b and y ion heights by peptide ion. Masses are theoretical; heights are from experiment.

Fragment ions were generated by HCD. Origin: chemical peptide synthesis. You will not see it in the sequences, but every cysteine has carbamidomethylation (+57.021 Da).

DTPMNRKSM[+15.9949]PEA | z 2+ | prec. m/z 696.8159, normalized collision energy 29
1176.550	10% [y10]
1077.482	24% [b9]
930.446	7% [b8]
843.414	7% [b7]
652.292	21% [b11²⁺]
639.302	69% [y11²⁺]
588.779	100% [y10²⁺]
539.244	10% [b9²⁺]
463.186	3% [y4]
316.150	48% [y3]
217.082	7% [b2]

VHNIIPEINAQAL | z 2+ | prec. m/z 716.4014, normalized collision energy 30
1229.664	4% [b11]
1101.605	10% [b10]
1030.568	7% [b9]
916.525	19% [b8]
855.457	16% [y8]
803.441	22% [b7]
674.398	2% [b6]
650.854	6% [b12²⁺]
629.362	2% [y6]
615.336	3% [b11²⁺]
577.346	100% [b5]
551.306	17% [b10²⁺]
516.278	11% [y5]
515.788	13% [b9²⁺]
464.262	58% [b4]
458.766	6% [b8²⁺]
402.235	4% [y4]
351.178	22% [b3]
331.198	7% [y3]
237.135	24% [b2]
203.139	14% [y2]
132.102	9% [y1]

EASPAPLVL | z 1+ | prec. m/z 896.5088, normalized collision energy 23
765.414	72% [b8]
696.429	22% [y7]
666.346	29% [b7]
609.397	78% [y6]
553.262	3% [b6]
512.344	2% [y5]
456.209	14% [b5]
441.307	100% [y4]
288.119	1% [b3]
231.170	3% [y2]

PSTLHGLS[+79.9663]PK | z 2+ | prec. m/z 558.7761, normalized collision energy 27
1019.492	34% [y9]
932.460	32% [y8]
873.387	4% [b8]
831.412	23% [y7]
718.328	59% [y6]
706.388	19% [b7]
593.304	7% [b6]
581.269	46% [y5]
536.283	43% [b5]
524.248	6% [y4]
466.734	33% [y8²⁺]
411.164	14% [y3]
399.224	15% [b4]
359.668	10% [y6²⁺]
286.140	22% [b3]
244.166	100% [y2]
185.092	29% [b2]
147.113	17% [y1]

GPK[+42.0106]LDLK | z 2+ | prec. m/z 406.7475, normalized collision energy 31
755.466	2% [y6]
666.382	3% [b6]
658.413	59% [y5]
553.298	22% [b5]
488.308	39% [y4]
438.271	14% [b4]
378.237	57% [y6²⁺]
375.224	32% [y3]
329.710	1% [y5²⁺]
325.187	100% [b3]
260.197	86% [y2]
155.081	21% [b2]
147.113	79% [y1]

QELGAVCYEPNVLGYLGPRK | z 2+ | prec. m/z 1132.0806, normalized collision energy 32
1892.969	9% [y17]
1835.947	4% [y16]
1764.910	17% [y15]
1665.842	51% [y14]
1505.811	28% [y13]
1342.748	29% [y12]
1213.705	100% [y11]
1116.652	2% [y10]
1059.028	7% [b19²⁺]
1050.456	6% [b9]
1003.530	10% [y18²⁺]
1002.609	4% [y9]
946.988	5% [y17²⁺]
918.477	3% [y16²⁺]
903.541	16% [y8]
882.959	5% [y15²⁺]
833.424	8% [y14²⁺]
790.457	22% [y7]
758.350	3% [b7]
733.436	4% [y6]
607.356	3% [y11²⁺]
598.320	10% [b6]
499.251	11% [b5]
457.288	16% [y4]
428.214	5% [b4]
400.267	4% [y3]
371.193	10% [b3]
258.108	17% [b2]

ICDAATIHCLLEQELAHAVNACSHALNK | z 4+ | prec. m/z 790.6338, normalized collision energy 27
1321.643	2% [y12]
1315.152	1% [y23²⁺]
1264.628	1% [y22²⁺]
1208.086	5% [y21²⁺]
1184.584	3% [y11]
1155.529	2% [b10]
1139.557	7% [y20²⁺]
1113.547	6% [y10]
1073.525	2% [b19²⁺]
1059.542	5% [y19²⁺]
1023.990	2% [b18²⁺]
1016.148	68% [y27³⁺]
1014.479	7% [y9]
1005.141	2% [b27³⁺]
1003.000	9% [y18²⁺]
962.804	100% [y26³⁺]
946.458	10% [y17²⁺]
929.432	3% [b25³⁺]
924.462	22% [y25³⁺]
905.753	2% [b24³⁺]
900.783	14% [y24³⁺]
900.436	4% [y8]
884.424	2% [b15²⁺]
881.936	7% [y16²⁺]
877.104	10% [y23³⁺]
843.421	6% [y22³⁺]
829.398	4% [y7]
827.882	4% [b14²⁺]
817.907	6% [y15²⁺]
805.727	13% [y21³⁺]
763.361	5% [b13²⁺]
760.040	2% [y20³⁺]
753.386	6% [y14²⁺]
716.019	1% [b19³⁺]
699.331	3% [b12²⁺]
696.844	5% [y13²⁺]
682.996	3% [b18³⁺]
669.368	4% [y6]
669.002	2% [y18³⁺]
661.325	11% [y12²⁺]
659.317	5% [b17³⁺]
634.810	2% [b11²⁺]
632.271	2% [b6]
631.307	2% [y17³⁺]
592.796	4% [y11²⁺]
588.293	2% [y16³⁺]
578.268	5% [b10²⁺]
531.223	2% [b5]
521.726	5% [b9²⁺]
507.743	1% [y9²⁺]
460.186	4% [b4]
445.277	3% [y4]
441.711	3% [b8²⁺]
389.149	9% [b3]
374.240	3% [y3]
274.122	33% [b2]
261.156	4% [y2]
147.113	2% [y1]

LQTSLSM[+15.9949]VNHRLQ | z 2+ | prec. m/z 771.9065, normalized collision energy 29
1301.663	48% [y11]
1283.652	3% [b11]
1200.615	23% [y10]
1127.551	6% [b10]
1113.583	17% [y9]
1000.499	57% [y8]
990.492	2% [b9]
913.467	15% [y7]
876.450	2% [b8]
777.381	3% [b7]
766.432	32% [y6]
715.364	22% [y12²⁺]
698.872	30% [b12²⁺]
667.363	55% [y5]
651.335	87% [y11²⁺]
642.330	45% [b11²⁺]
630.346	3% [b6]
600.811	27% [y10²⁺]
557.295	9% [y9²⁺]
553.320	34% [y4]
543.314	7% [b5]
500.753	10% [y8²⁺]
457.237	2% [y7²⁺]
430.230	12% [b4]
416.262	38% [y3]
343.198	26% [b3]
260.160	7% [y2]
242.150	100% [b2]
147.076	6% [y1]

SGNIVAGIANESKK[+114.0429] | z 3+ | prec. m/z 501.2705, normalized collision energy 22
1130.616	1% [y10]
1031.548	4% [y9]
960.511	6% [y8]
903.489	3% [y7]
790.405	38% [y6]
783.436	3% [b9]
719.368	37% [y5]
712.399	12% [b8]
707.886	6% [y13²⁺]
679.375	11% [y12²⁺]
622.354	25% [y11²⁺]
605.325	18% [y4]
599.315	16% [b7]
565.812	100% [y10²⁺]
542.293	10% [b6]
516.278	69% [y9²⁺]
480.759	27% [y8²⁺]
476.283	26% [y3]
471.256	20% [b5]
452.248	8% [y7²⁺]
395.706	21% [y6²⁺]
389.251	4% [y2]
372.188	37% [b4]
360.188	10% [y5²⁺]
303.166	1% [y4²⁺]
261.156	9% [y1]
259.104	37% [b3]
145.061	9% [b2]

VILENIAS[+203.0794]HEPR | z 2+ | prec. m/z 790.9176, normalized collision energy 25
1368.675	11% [y10]
1309.663	10% [b10]
1255.591	12% [y9]
1126.549	18% [y8]
1012.506	4% [y7]
899.422	33% [y6]
828.385	21% [y5]
753.451	10% [b7]
684.841	29% [y10²⁺]
682.413	21% [b6]
569.329	20% [b5]
563.778	5% [y8²⁺]
538.273	21% [y4]
455.286	12% [b4]
401.214	26% [y3]
326.244	16% [b3]
272.172	100% [y2]
213.160	50% [b2]
175.119	14% [y1]

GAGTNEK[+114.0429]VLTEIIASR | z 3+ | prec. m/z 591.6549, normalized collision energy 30
1243.737	2% [y10]
1214.601	8% [b11]
1085.559	3% [b10]
1001.599	8% [y9]
984.511	13% [b9]
902.531	30% [y8]
871.427	32% [b8]
822.949	5% [y14²⁺]
789.446	88% [y7]
772.358	15% [b7]
743.915	3% [y12²⁺]
688.399	60% [y6]
686.893	2% [y11²⁺]
622.372	4% [y10²⁺]
607.804	4% [b11²⁺]
559.356	77% [y5]
543.283	6% [b10²⁺]
530.221	6% [b6]
492.759	2% [b9²⁺]
446.272	100% [y4]
436.217	4% [b8²⁺]
401.178	1% [b5]
395.227	4% [y7²⁺]
386.683	2% [b7²⁺]
333.188	55% [y3]
287.135	5% [b4]
280.182	4% [y5²⁺]
262.151	13% [y2]
223.640	5% [y4²⁺]
186.087	3% [b3]
175.119	9% [y1]
129.066	10% [b2]

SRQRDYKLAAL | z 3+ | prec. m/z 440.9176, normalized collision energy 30
806.390	3% [b6]
643.327	5% [b5]
595.325	100% [b10²⁺]
559.807	100% [b9²⁺]
524.288	42% [b8²⁺]
467.746	40% [b7²⁺]
403.699	3% [b6²⁺]
397.226	22% [y7²⁺]
322.167	30% [b5²⁺]
264.654	3% [b4²⁺]
244.140	3% [b2]
203.139	35% [y2]
132.102	62% [y1]

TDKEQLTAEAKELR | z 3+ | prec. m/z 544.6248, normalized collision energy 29
1158.648	3% [y10]
1087.527	5% [b10]
1030.589	12% [y9]
1016.490	9% [b9]
917.505	37% [y8]
887.447	11% [b8]
816.457	64% [y7]
765.910	17% [y13²⁺]
745.420	58% [y6]
729.378	2% [b13²⁺]
715.362	20% [b6]
708.396	97% [y12²⁺]
672.836	17% [b12²⁺]
644.349	100% [y11²⁺]
616.378	73% [y5]
602.278	23% [b5]
579.828	36% [y10²⁺]
515.798	34% [y9²⁺]
508.748	8% [b9²⁺]
474.219	17% [b4]
459.256	42% [y8²⁺]
444.227	8% [b8²⁺]
417.246	47% [y3]
408.732	28% [y7²⁺]
373.214	11% [y6²⁺]
358.185	6% [b6²⁺]
345.177	9% [b3]
308.692	64% [y5²⁺]
301.643	3% [b5²⁺]
288.203	58% [y2]
273.174	12% [y4²⁺]
217.082	25% [b2]
175.119	22% [y1]
173.092	6% [b3²⁺]

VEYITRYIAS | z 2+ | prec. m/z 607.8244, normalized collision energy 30
1115.573	15% [y9]
1109.599	5% [b9]
1038.562	19% [b8]
986.531	100% [y8]
925.478	25% [b7]
823.467	38% [y7]
762.414	14% [b6]
710.383	49% [y6]
609.336	7% [y5]
463.243	4% [b7²⁺]
392.182	22% [b3]
381.711	13% [b6²⁺]
229.118	84% [b2]
177.087	22% [y2]
106.050	11% [y1]